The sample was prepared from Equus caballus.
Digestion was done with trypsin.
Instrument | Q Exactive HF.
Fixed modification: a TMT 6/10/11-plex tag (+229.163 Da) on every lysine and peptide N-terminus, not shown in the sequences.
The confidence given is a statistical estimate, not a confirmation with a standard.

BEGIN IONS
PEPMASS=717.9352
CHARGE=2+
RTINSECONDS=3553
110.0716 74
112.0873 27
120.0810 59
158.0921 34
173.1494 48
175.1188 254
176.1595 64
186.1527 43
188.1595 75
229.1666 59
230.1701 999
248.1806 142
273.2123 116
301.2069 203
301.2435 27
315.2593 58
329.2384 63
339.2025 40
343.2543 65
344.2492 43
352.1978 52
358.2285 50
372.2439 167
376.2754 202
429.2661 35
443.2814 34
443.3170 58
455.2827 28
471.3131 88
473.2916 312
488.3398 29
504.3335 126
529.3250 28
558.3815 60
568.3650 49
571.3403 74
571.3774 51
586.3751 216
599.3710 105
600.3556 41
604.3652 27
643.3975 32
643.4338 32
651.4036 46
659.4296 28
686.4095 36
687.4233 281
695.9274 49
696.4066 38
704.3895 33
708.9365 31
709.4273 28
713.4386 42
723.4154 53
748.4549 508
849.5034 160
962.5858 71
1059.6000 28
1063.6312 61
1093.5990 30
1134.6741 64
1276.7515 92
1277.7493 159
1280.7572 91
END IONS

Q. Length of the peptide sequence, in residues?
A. 9 residues in total.

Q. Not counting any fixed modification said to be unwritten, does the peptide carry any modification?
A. No, none to report.

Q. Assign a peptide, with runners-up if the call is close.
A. AATITPFQK
Estimated probability: 99%

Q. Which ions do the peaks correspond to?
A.
ion	m/z
imm F	120.0810
whole tag	230.1701
a1	273.2123
b1	301.2069
a2	344.2492
b2	372.2439
y1	376.2754
b3-H2O	455.2827
b3	473.2916
y2	504.3335
a4	558.3815
b4-H2O	568.3650
b4	586.3751
y3	651.4036
a5	659.4296
b5	687.4233
precursor-H2O++	708.9365
precursor-NH3++	709.4273
y4	748.4549
y5	849.5034
y6	962.5858
b8	1059.6000
y7	1063.6312
y8	1134.6741

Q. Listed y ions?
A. y1, y2, y3, y4, y5, y6, y7 and y8.

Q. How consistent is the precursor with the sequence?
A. Compared with the calculated m/z (717.9397), the error amounts to -6.2 ppm.

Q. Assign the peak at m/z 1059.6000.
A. m/z 1059.6000 is labelled b8, which refers to the first 8 residues (AATITPFQ), charge 1+.